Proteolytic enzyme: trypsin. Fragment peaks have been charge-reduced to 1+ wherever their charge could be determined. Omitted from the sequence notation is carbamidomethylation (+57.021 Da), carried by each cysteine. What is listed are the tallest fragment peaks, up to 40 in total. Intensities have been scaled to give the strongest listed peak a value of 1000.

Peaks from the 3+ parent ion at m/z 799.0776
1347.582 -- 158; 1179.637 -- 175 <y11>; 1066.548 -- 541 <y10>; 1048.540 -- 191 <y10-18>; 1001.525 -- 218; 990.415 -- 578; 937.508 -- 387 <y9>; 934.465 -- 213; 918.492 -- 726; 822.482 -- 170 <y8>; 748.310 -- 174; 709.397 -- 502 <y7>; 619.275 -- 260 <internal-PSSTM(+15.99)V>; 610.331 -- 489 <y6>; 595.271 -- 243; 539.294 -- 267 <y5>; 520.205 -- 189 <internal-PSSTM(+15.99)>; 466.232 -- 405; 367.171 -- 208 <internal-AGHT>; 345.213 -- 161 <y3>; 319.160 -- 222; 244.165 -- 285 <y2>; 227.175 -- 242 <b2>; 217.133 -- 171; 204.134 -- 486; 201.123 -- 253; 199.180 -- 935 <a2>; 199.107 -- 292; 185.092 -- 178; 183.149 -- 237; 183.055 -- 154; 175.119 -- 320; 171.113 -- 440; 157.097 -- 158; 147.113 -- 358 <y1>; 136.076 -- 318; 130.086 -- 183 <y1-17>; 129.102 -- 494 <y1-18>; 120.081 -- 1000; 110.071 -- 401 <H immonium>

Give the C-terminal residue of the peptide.
Lysine, written K.

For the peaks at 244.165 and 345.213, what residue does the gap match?
For a gap of 101.048, the match is threonine (T), with residue mass 101.048.

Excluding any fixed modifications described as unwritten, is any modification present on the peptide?
Yes. Modification(s): oxidation on M7.

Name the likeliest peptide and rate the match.
LLPSSTM(+15.99)VENQLEDIVAGHTPK
Confidence in the match: 99%

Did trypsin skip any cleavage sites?
Zero missed sites.

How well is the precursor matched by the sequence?
Using the theoretical m/z of 799.0773, one obtains an error of +0.4 ppm.